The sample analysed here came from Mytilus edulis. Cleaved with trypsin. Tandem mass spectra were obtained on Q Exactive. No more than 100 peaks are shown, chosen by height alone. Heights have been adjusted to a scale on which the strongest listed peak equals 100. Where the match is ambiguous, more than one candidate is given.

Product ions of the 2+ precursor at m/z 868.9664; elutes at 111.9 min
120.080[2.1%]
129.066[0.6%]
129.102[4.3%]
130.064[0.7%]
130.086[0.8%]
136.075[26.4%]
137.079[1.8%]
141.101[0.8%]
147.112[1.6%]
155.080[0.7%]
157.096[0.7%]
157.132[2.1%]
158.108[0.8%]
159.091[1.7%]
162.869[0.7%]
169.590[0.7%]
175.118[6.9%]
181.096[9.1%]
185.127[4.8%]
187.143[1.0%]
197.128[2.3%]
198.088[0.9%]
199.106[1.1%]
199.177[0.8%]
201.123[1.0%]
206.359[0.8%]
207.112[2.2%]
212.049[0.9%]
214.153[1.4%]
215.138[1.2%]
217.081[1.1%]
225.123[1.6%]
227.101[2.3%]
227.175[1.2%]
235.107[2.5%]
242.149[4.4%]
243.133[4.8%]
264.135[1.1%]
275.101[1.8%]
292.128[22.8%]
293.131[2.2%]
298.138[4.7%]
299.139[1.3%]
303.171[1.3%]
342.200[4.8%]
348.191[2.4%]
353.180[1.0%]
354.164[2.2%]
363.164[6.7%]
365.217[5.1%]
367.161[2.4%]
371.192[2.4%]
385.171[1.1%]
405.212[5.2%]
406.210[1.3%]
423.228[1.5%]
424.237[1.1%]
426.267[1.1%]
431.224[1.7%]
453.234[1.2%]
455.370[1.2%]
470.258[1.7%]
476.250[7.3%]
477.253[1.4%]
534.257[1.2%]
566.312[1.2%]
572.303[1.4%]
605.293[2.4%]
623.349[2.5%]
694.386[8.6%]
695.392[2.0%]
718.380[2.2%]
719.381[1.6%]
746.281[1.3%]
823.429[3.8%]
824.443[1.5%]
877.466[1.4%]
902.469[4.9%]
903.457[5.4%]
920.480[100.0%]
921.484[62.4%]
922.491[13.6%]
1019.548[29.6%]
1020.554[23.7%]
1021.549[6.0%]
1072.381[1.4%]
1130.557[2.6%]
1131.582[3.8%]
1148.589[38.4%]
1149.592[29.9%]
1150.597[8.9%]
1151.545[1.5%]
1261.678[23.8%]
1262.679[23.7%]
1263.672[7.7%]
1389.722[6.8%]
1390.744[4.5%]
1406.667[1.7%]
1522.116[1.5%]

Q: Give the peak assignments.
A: 175.118 y1 +R; 423.228 y3 +TF; 623.349 y5 +SI; 694.386 y6 +A; 823.429 y7 +E; 920.480 y8 +P; 1019.548 y9 +V; 1148.589 y10 +E; 1261.678 y11 +L; 1389.722 y12 +Q; 185.127 b2 +LA; 348.191 b3 +Y; 476.250 b4 +Q; 718.380 b6 +LE; 406.210 y3-NH3; 902.469 y8-H2O; 903.457 y8-NH3; 572.303 b5-NH3; 157.132 a2; 187.143 int(IT-CO); 197.128 int(VP); 199.106 int(PE-CO); 201.123 int(SI); 207.112 int(AY-CO); 214.153 int(QL-CO); 215.138 int(IT); 225.123 int(LE-H2O); 227.101 int(PE); 235.107 int(AY); 242.149 int(QL); 243.133 int(LE); 264.135 int(YQ-CO); 292.128 int(YQ); 298.138 int(PEA); 342.200 int(LEV); 353.180 int(QLE-H2O); 363.164 int(AYQ); 371.192 int(QLE); 385.171 int(PEAS); 405.212 int(YQL); 470.258 int(QLEV); 534.257 int(YQLE); 120.080 imm(F); 136.075 imm(Y); 137.079 imm(Y) M+1; 293.131 int(YQ) M+1; 299.139 int(PEA) M+1; 477.253 b4 M+1; 695.392 y6 M+1; 719.381 b6 M+1; 921.484 y8 M+1; 922.491 y8 M+2; 1020.554 y9 M+1; 1021.549 y9 M+2; 1149.592 y10 M+1; 1150.597 y10 M+2; 1262.679 y11 M+1; 1263.672 y11 M+2

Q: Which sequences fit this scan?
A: LAYQLEVPEASITFR
Certainty: 0.99
Other contenders: none

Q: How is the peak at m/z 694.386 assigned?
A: mz=694.386; ion=y6; description=the last 6 residues (ASITFR), charge 1+

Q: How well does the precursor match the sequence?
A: The expected m/z is 868.9645, making the error +2.2 ppm.

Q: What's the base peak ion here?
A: For m/z 920.480, the assignment is y8: the last 8 residues (PEASITFR), charge 1+.

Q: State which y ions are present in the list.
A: y1, y3, y5, y6, y7, y8, y9, y10, y11 and y12.